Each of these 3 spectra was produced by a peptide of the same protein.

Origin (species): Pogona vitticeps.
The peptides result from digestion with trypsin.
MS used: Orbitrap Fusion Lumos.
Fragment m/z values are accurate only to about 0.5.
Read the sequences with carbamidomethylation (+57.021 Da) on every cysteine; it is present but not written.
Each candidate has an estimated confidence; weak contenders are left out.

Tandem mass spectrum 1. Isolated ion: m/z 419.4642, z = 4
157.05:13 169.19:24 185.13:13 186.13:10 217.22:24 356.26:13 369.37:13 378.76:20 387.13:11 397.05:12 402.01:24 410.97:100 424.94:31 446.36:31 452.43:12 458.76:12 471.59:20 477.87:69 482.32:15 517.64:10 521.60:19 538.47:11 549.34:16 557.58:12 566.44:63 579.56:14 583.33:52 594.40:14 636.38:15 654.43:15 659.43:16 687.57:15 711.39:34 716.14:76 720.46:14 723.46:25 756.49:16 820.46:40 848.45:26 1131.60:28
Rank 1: IMGGGKPWHKTCFR - confident, 99%
Peak identities: 482.32 = y3 | 583.33 = y4 | 711.39 = y5 | 356.26 = y5++ | 848.45 = y6 | 424.94 = y6++ | 517.64 = y7++ | 1131.60 = y8 | 566.44 = y8++ | 687.57 = y11++ | 458.76 = y11+++ | 716.14 = y12++ | 477.87 = y12+++ | 521.60 = y13+++ | 217.22 = a2

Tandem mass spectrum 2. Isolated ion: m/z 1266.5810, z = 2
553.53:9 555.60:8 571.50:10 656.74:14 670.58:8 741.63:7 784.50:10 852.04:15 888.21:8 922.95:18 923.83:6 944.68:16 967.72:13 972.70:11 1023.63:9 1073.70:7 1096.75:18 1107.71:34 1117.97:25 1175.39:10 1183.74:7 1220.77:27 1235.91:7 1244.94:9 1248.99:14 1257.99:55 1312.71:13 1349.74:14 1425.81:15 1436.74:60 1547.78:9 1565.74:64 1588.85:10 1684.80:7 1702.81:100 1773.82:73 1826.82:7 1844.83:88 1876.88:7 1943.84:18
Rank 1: ALDSTTVAAHESEIYCKTCYGR - confident, 99%
Peak identities: 555.60 = y4 | 784.50 = y6 | 944.68 = y7 | 1107.71 = y8 | 1220.77 = y9 | 1349.74 = y10 | 1436.74 = y11 | 1565.74 = y12 | 1702.81 = y13 | 852.04 = y13++ | 1773.82 = y14 | 1844.83 = y15 | 922.95 = y15++ | 1943.84 = y16 | 972.70 = y16++ | 1073.70 = y18++ | 967.72 = b10 | 1096.75 = b11 | 1183.74 = b12 | 1312.71 = b13 | 1425.81 = b14 | 1588.85 = b15 | 1876.88 = b17 | 1547.78 = y12-H2O | 1684.80 = y13-H2O | 1826.82 = y15-H2O | 571.50 = b6-H2O | 670.58 = b7-H2O | 741.63 = b8-H2O | 1257.99 = parent-H2O++

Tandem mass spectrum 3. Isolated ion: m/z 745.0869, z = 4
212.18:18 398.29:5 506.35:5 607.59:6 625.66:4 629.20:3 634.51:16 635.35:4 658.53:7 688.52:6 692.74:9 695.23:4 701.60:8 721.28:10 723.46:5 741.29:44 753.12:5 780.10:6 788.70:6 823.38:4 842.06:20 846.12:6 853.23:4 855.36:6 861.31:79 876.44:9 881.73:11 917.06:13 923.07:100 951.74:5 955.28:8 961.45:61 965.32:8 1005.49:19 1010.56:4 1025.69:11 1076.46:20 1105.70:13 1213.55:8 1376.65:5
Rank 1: PNWGGGAKCGACGKTVYHAEEIQCNGR - confident, 99%
Peak identities: 506.35 = y4 | 876.44 = y7 | 1005.49 = y8 | 1076.46 = y9 | 1213.55 = y10 | 607.59 = y10++ | 1376.65 = y11 | 853.23 = y14++ | 881.73 = y15++ | 961.45 = y16++ | 1025.69 = y18++ | 1105.70 = y19++ | 842.06 = y23+++ | 923.07 = y25+++ | 212.18 = b2 | 398.29 = b3 | 951.74 = b18++ | 692.74 = b14-H2O++ or b14-NH3++

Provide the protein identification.
Cysteine and glycine-rich protein 3 (CSRP3, A0A6J0SQ70).

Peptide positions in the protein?
PNWGGGAKCGACGKTVYHAEEIQCNGR (2-28), ALDSTTVAAHESEIYCKTCYGR (43-64), IMGGGKPWHKTCFR (134-147).

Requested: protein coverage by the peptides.
In residues: 63 of 194, or 32%.